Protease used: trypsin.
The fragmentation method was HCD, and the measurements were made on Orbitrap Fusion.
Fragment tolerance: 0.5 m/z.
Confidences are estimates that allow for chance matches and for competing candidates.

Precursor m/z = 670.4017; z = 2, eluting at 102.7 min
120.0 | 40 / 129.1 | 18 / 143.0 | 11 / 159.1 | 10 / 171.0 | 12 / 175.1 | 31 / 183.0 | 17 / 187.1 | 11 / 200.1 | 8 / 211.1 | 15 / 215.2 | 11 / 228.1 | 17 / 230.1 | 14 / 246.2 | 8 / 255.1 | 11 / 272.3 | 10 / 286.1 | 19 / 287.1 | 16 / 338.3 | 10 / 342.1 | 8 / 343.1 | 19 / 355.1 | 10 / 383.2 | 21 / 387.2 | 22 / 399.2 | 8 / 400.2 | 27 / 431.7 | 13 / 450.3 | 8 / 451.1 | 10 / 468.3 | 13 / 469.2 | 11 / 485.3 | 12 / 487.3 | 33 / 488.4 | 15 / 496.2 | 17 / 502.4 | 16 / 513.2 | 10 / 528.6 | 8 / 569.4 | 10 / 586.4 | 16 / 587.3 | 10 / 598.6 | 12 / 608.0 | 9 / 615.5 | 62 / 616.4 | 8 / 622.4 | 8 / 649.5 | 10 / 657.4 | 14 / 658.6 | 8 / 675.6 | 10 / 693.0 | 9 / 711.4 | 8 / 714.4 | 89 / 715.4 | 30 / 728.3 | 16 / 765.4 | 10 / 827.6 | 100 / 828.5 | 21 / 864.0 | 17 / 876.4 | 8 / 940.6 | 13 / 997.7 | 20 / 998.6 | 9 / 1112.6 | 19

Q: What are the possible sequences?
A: LNDGLLVIDLVR
Match probability: 99%

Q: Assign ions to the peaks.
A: y1 +R at 175.1, y3 +LV at 387.2, y4 +D at 502.4, y5 +I at 615.5, y6 +V at 714.4, y7 +L at 827.6, y8 +L at 940.6, y9 +G at 997.7, y10 +D at 1112.6, b2 +LN at 228.1, b3 +D at 343.1, b4 +G at 400.2, b5 +L at 513.2, b2-NH3 at 211.1, b4-NH3 at 383.2, b5-NH3 at 496.2, a2 at 200.1, a5 or y4-NH3 at 485.3, y5 iso1 at 616.4, y6 iso1 at 715.4, y7 iso1 at 828.5, y9 iso1 at 998.6

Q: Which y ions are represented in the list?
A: y1, y3, y4, y5, y6, y7, y8, y9 and y10.